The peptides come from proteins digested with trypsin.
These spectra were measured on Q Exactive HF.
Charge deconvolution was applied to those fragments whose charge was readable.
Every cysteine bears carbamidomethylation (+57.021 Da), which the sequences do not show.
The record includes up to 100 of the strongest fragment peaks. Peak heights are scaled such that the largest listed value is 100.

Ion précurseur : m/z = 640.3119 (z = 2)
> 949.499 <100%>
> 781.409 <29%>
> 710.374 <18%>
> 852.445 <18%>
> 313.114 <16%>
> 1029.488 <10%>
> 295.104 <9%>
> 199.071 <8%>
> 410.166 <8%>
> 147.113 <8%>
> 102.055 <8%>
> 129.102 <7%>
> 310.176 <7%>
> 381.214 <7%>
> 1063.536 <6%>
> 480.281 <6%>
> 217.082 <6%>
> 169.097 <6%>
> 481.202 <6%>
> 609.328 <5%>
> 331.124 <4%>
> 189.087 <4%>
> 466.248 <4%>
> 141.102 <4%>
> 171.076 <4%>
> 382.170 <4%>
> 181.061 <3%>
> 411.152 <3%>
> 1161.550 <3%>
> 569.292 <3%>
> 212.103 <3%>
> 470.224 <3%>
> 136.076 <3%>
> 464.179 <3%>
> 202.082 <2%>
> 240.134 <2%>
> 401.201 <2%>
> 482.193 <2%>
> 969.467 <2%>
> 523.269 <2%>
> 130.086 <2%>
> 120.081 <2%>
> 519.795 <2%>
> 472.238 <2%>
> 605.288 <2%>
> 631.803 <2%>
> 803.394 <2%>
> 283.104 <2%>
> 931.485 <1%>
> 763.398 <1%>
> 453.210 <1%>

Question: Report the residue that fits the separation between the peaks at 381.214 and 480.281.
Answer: gap=99.067; residue=valine (V); residue mass=99.068

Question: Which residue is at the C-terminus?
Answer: K, lysine.

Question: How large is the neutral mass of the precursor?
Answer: Applying (m/z − 1.00728) × 2 yields 1278.609 Da.

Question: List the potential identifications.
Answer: ESNPAATEVAYK - 99%

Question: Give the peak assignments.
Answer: 147.113 y1 | 310.176 y2 | 381.214 y3 | 480.281 y4 | 609.328 y5 | 710.374 y6 | 781.409 y7 | 852.445 y8 | 949.499 y9 | 1063.536 y10 | 217.082 b2 | 331.124 b3 | 129.102 y1-H2O | 130.086 y1-NH3 | 763.398 y7-H2O | 931.485 y9-H2O | 466.248 y9-H2O 2+ | 523.269 y10-H2O 2+ | 199.071 b2-H2O | 313.114 b3-H2O | 410.166 b4-H2O | 411.152 b4-NH3 | 481.202 b5-H2O | 482.193 b5-NH3 | 102.055 a1 | 189.087 a2 | 631.803 prec-NH3 2+ | 141.102 internal-PA-CO | 169.097 internal-PA | 202.082 internal-SN | 212.103 internal-NP | 240.134 internal-PAA | 401.201 internal-ATEV | 470.224 internal-PAATE | 569.292 internal-PAATEV | 136.076 Y immonium

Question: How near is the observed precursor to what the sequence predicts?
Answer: Referenced to the computed m/z of 640.3119, the error is 0.0 ppm.

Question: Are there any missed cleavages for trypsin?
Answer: No missed cleavages.